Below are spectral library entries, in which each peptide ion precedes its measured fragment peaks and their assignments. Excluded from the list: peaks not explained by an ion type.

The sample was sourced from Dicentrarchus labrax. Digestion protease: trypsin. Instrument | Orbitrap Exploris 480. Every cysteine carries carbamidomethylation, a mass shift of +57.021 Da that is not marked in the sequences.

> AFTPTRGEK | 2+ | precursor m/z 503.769
120.081 : 396 "imm(F)"
129.102 : 184 "y1-H2O"
130.086 : 78 "y1-NH3"
147.113 : 119 "y1"
171.112 : 17 "internal-TP-CO"
191.118 : 788 "a2"
199.108 : 16 "internal-TP"
219.113 : 570 "b2"
221.128 : 46 "internal-FT-CO"
249.124 : 56 "internal-FT"
258.148 : 39 "y2-H2O"
302.149 : 24 "b3-H2O"
320.161 : 103 "b3"
333.176 : 13 "y3"
335.188 : 30 "y6-H2O++"
344.193 : 263 "y6++"
355.210 : 17 "internal-PTR"
385.711 : 180 "y7-H2O++"
394.717 : 289 "y7++"
430.719 : 11 "b8++"
459.245 : 60 "y8-H2O++"
468.252 : 38 "y8++"
489.277 : 12 "y4"
494.764 : 141 "precursor-H2O++"
541.272 : 34 "internal-PTRGE"
572.315 : 12 "y5-H2O"
590.326 : 63 "y5"
669.367 : 55 "y6-H2O"
670.356 : 51 "y6-NH3"
687.378 : 1000 "y6"
770.415 : 34 "y7-H2O"
771.404 : 34 "y7-NH3"
788.426 : 502 "y7"
832.426 : 22 "a8"
860.430 : 45 "b8"
935.489 : 31 "y8"
Reliability: very high, 99%

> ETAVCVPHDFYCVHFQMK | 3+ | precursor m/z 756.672
120.081 : 298 "imm(F)"
129.102 : 410 "y1-H2O"
130.086 : 119 "y1-NH3"
133.043 : 220 "imm(C(cam))"
136.076 : 275 "imm(Y)"
143.118 : 213 "internal-AV-CO"
145.097 : 57 "internal-TA-CO"
147.113 : 199 "y1"
171.113 : 98 "internal-AV"
173.093 : 66 "internal-TA"
203.103 : 199 "a2"
207.124 : 93 "internal-PH-CO"
213.087 : 322 "b2-H2O"
231.096 : 125 "b2"
232.111 : 313 "internal-VC-CO"
235.119 : 442 "internal-PH"
253.093 : 160 "internal-HD"
260.108 : 250 "internal-VC"
278.153 : 112 "y2"
284.124 : 316 "b3-H2O"
302.134 : 168 "b3"
331.143 : 173 "internal-AVC"
350.145 : 169 "internal-PHD"
359.174 : 56 "internal-VCV"
383.192 : 189 "b4-H2O"
388.200 : 71 "y3-H2O"
389.189 : 85 "y3-NH3"
406.211 : 122 "y3"
553.281 : 224 "y4"
687.805 : 64 "y10++"
690.343 : 244 "y5"
795.846 : 102 "y12-H2O++"
804.858 : 1000 "y12++"
854.391 : 119 "y13++"
934.408 : 216 "y14++"
949.439 : 163 "y7"
983.938 : 75 "y15++"
1019.465 : 120 "y16++"
1112.501 : 144 "y8"
1259.570 : 173 "y9"
1374.596 : 314 "y10"
1511.653 : 88 "y11"
1608.710 : 287 "y12"
Reliability: very high, 99%

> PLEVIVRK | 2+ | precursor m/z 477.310
129.102 : 88 "y1-H2O"
130.086 : 24 "y1-NH3"
147.113 : 33 "y1"
183.149 : 975 "a2"
201.123 : 13 "internal-EV-CO"
211.144 : 413 "b2"
215.139 : 93 "internal-LE-CO"
229.119 : 13 "internal-EV"
243.134 : 69 "internal-LE"
286.187 : 10 "y2-NH3"
303.214 : 28 "y2"
312.192 : 15 "a3"
340.186 : 209 "b3"
342.202 : 20 "internal-LEV"
363.236 : 30 "y6-H2O++"
372.240 : 20 "y6++"
385.254 : 12 "y3-NH3"
402.282 : 75 "y3"
404.256 : 23 "b7++"
411.261 : 24 "a4"
428.785 : 69 "y7++"
439.254 : 68 "b4"
468.310 : 21 "precursor-H2O++"
498.339 : 12 "y4-NH3"
515.366 : 215 "y4"
552.340 : 13 "b5"
614.435 : 347 "y5"
725.468 : 60 "y6-H2O"
726.457 : 46 "y6-NH3"
743.477 : 1000 "y6"
838.551 : 12 "y7-H2O"
856.561 : 485 "y7"
Reliability: very high, 99%